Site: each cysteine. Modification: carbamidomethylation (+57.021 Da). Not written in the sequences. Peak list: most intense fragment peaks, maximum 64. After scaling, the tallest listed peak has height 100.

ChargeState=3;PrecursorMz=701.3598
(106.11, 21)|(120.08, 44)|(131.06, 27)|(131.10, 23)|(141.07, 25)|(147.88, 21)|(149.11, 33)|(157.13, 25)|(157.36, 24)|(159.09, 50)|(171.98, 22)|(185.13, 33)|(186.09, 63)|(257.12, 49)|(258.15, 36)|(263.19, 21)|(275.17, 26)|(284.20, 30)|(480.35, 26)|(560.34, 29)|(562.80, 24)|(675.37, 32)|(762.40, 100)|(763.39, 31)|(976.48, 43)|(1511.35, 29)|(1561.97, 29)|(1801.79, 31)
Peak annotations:
  762.40 y_7
  186.09 b_2
  257.12 b_3
  258.15 y_2-NH3
  675.37 y_6
  284.20 internal-AIV
  560.34 y_5
  275.17 y_2
Peptide matches:
  GQAAIVAIGTDEDVSDATIQK, 90%
Modifications: none
Share of listed intensity explained: 39%
Backbone bonds with an ion: 6 of 20
From protein: D-3-phosphoglycerate dehydrogenase (LOC112283302, A0A2K1L7G3)
Protein positions: 714-734
Observed mass: 2101.058 Da
Order not fixed by the main ion series: G1-Q2, A4-V14, A17-I19, Q20-K21

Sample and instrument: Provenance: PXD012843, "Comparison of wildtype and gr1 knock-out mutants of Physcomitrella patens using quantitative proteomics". The material is from Physcomitrium patens. Experimental condition: material: protonema; treatment: high light; time: 1 h; mixed genotypes: wild type background (plastid roGFP2 sensor line) and gr1 knockout. Enzyme: trypsin. MS/MS on Q Exactive, fragmentation by HCD.